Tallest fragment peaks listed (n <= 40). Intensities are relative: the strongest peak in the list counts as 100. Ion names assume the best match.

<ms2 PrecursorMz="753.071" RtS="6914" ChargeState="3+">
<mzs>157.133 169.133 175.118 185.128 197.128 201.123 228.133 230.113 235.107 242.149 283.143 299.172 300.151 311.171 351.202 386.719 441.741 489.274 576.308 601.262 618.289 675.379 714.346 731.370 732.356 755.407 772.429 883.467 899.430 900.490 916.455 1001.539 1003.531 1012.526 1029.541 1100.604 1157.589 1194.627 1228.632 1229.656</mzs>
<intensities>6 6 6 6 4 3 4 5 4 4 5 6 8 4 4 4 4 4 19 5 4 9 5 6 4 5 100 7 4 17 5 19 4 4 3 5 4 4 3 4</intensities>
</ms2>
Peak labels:
- 175.118: y1 +R
- 489.274: y4 +SVQ
- 576.308: y5 +S
- 675.379: y6 +V
- 772.429: y7 +P
- 386.719: y7++
- 900.490: y8 +Q
- 1001.539: y9 +T
- 1100.604: y10 +V
- 185.128: b2 +AL
- 300.151: b3 +D
- 618.289: b6 +FGN
- 731.370: b7 +L
- 916.455: b9 +QG
- 1029.541: b10 +L
- 1157.589: b11 +Q
- 755.407: y7-NH3
- 883.467: y8-NH3
- 441.741: y8-H2O++
- 601.262: b6-NH3
- 714.346: b7-NH3
- 899.430: b9-NH3
- 157.133: a2
- 169.133: internal-PV-CO
- 197.128: internal-PV
- 201.123: internal-VT
- 228.133: internal-NL
- 230.113: internal-TQ
- 242.149: internal-LQ
- 299.172: internal-LQG
Candidate: ALDFGNLQGLQVTQPVSSVQR (confidence 99%)
PTMs: none; Bonds covered: 14 of 20; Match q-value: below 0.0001; Protein match: Small ribosomal subunit protein eS17 (MEDL_10275, A0A8S3QLB0); Location: 142-162; Species: Mytilus edulis; Residues whose order the peaks leave open: A1-L2, F4-N6, Q8-G9, S18-Q20

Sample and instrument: Sample source (organism): Mytilus edulis. The sample: material: digestive gland mitochondria; extract: phosphoprotein enrichment; treatment: normoxic control. Cleavage enzyme: trypsin. The mass spectrometer was Q Exactive.